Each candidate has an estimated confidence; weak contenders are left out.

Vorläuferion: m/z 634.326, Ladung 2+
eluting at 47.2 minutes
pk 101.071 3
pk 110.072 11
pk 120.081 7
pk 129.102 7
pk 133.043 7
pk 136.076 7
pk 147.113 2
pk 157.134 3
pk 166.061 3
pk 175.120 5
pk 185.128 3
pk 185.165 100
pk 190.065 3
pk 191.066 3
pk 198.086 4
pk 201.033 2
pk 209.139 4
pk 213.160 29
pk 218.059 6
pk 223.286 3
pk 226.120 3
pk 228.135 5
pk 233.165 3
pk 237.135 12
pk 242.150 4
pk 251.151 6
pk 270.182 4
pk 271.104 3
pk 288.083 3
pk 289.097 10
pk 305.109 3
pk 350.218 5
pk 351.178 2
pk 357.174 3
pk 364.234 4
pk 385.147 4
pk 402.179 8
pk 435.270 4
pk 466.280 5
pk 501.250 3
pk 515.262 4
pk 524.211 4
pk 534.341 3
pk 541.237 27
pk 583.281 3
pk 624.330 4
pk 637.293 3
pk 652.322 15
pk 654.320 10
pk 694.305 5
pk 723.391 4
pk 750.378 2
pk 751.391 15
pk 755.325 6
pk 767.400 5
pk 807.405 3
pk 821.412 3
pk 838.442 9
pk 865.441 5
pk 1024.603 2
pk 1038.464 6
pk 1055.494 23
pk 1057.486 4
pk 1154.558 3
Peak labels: {"191.066": "y2", "305.109": "y3", "541.237": "y5", "654.320": "y6", "767.400": "y7", "838.442": "y8", "1055.494": "y10", "1154.558": "y11", "213.160": "b2", "270.182": "b3", "501.250": "b5", "288.083": "y3-NH3", "524.211": "y5-NH3", "637.293": "y6-NH3", "750.378": "y7-NH3", "821.412": "y8-NH3", "1038.464": "y10-NH3", "185.165": "a2", "157.134": "int(AI-CO)", "185.128": "int(AI)", "190.065": "int(GC(+57.02)-CO)", "209.139": "int(HV-CO)", "218.059": "int(GC(+57.02))", "237.135": "int(HV)", "251.151": "int(IH)", "289.097": "int(GC(+57.02)A)", "350.218": "int(IHV)", "351.178": "int(HVN)", "364.234": "int(IIH)", "402.179": "int(GC(+57.02)AI)", "435.270": "int(AIIH)", "110.072": "imm(H)", "133.043": "imm(C(cam))"}
Match: LVGC(+57.02)AIIHVNGD
Certainty: 0.99
Explained intensity: 69%
Bonds covered: 9 of 11
Protein match: 2-oxoadipate dehydrogenase complex component E1 (DHTKD1, Q96HY7)
Residues: 389-400
Precursor neutral mass: 1266.637 Da
Order taken from the database: H8-V9, G11-D12

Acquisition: Sample source (organism): Homo sapiens. The sample: material: liver tissue; method: LC-MS/MS, Q Exactive HF. Fragmented by HCD.